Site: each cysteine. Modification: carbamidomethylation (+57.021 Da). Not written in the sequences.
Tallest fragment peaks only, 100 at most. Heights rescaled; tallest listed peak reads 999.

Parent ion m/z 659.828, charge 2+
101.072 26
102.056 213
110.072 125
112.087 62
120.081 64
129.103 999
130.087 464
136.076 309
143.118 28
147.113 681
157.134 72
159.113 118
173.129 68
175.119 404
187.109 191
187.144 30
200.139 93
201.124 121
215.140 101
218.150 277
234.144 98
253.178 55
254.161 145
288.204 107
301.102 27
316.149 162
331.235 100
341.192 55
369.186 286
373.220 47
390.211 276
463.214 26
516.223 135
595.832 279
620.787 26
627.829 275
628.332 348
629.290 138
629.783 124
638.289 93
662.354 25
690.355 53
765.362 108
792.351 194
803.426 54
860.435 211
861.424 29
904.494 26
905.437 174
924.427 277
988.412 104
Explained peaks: 147.113 = y1; 218.150 = y2; 331.235 = y3; 803.426 = y7; 254.161 = b2; 369.186 = b3; 516.223 = b4; 988.412 = b8; 129.103 = y1-H2O; 130.087 = y1-NH3; 200.139 = y2-H2O; 201.124 = y2-NH3; 924.427 = b8-CH4SO; 341.192 = a3; 627.829 = precursor-CH4SO^2; 112.087 = imm R-NH3; 628.332 = precursor-CH4SO^2 M+1
Possible identities:
  RPDM[Oxidation]PLM[Oxidation]DLAK - confident
Mods: oxidation on M4 and oxidation on M7
Intensity explained: 53%
Bonds covered: 6 of 10
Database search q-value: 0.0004
Species: Leishmania mexicana
Precursor neutral mass: 1317.641 Da

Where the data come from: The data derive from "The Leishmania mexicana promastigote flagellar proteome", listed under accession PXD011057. The origin of the sample is Leishmania mexicana MHOM/GT/2001/U1103. Sample details: run type: fraction series; time: promastigote stage; material: deflagellated cell bodies; extract: detergent-soluble (1% octylglucoside supernatant); fraction: gel slice 3. The digest was prepared with trypsin. MS used: Q Exactive.